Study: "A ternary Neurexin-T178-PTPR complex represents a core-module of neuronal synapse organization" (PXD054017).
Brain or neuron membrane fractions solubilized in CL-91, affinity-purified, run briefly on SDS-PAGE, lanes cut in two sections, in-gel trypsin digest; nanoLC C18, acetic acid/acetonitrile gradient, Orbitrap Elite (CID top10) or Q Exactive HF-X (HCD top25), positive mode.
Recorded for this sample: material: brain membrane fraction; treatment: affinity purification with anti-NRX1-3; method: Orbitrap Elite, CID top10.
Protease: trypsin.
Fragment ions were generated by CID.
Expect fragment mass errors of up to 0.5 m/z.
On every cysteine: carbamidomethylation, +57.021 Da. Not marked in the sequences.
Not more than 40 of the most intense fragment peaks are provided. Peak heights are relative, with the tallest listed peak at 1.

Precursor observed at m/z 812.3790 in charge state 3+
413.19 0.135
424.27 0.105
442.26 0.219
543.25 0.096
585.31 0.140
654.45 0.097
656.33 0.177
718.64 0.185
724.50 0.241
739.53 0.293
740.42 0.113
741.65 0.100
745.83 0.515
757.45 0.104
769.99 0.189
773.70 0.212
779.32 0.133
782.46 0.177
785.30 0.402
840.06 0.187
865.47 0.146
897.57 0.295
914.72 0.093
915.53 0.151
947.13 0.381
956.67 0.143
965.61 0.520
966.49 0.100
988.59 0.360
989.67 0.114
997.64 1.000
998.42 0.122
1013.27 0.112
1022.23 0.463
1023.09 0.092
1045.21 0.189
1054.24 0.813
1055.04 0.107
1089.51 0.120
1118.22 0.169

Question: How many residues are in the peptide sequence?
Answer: Peptide length = 22 residues.

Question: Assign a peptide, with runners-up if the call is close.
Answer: SLKLTVDDQQAM(ox)TGQM(ox)AGDHTR (confidence 99%)

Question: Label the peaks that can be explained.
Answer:
- y3, 413.19
- y5, 585.31
- y6, 656.33
- y9, 988.59
- y10, 1089.51
- y12²⁺, 654.45
- y13²⁺, 718.64
- y14²⁺, 782.46
- y15²⁺, 840.06
- y16²⁺, 897.57
- y17²⁺, 947.13
- y18²⁺, 997.64
- y19²⁺, 1054.24
- y20²⁺, 1118.22
- y20³⁺, 745.83
- b4, 442.26
- b5, 543.25
- b7, 757.45
- b13²⁺, 724.50
- y7-H2O, 785.30
- b4-H2O, 424.27
- b7-H2O, 739.53
- b7-H2O isotope, 740.42
- y9 isotope, 989.67